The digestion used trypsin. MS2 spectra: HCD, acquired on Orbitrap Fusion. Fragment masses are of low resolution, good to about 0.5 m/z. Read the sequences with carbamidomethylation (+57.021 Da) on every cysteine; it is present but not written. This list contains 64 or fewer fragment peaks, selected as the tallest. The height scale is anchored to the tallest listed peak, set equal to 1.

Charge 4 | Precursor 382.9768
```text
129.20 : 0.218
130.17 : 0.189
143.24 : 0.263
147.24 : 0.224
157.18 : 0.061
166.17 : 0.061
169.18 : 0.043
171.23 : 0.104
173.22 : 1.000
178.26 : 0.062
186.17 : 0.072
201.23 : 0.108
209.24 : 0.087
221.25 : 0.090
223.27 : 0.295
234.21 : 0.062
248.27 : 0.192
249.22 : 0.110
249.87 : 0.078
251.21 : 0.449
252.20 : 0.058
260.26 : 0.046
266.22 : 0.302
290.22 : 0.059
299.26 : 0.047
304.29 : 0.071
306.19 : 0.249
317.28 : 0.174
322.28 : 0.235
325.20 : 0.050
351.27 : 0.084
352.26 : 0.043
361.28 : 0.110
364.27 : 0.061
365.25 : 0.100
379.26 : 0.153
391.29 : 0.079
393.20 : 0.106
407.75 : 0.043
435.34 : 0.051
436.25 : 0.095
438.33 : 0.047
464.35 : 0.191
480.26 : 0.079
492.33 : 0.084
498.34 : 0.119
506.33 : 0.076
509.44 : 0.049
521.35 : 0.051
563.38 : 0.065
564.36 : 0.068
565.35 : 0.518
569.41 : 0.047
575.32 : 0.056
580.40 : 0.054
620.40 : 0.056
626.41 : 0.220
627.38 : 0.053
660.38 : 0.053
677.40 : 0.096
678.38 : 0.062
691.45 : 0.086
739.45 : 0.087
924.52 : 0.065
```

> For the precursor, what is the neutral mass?
It comes to 1527.878 Da, via (m/z − 1.00728) × 4.

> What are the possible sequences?
VAALHLGQLGAHLTK - 0.99

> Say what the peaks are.
y1-H2O	129.20
a2	143.24
y1	147.24
b2	171.23
y2	248.27
y4 2+	249.87
y3	361.28
a5	464.35
b5	492.33
y4	498.34
y5	569.41
y6	626.41
y6 iso1	627.38
y7	739.45
y9	924.52

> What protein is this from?
Multifunctional fusion protein (AB1Y20_019795, A0AB34JV15), residues 888 to 902 (shared; other genes: 1).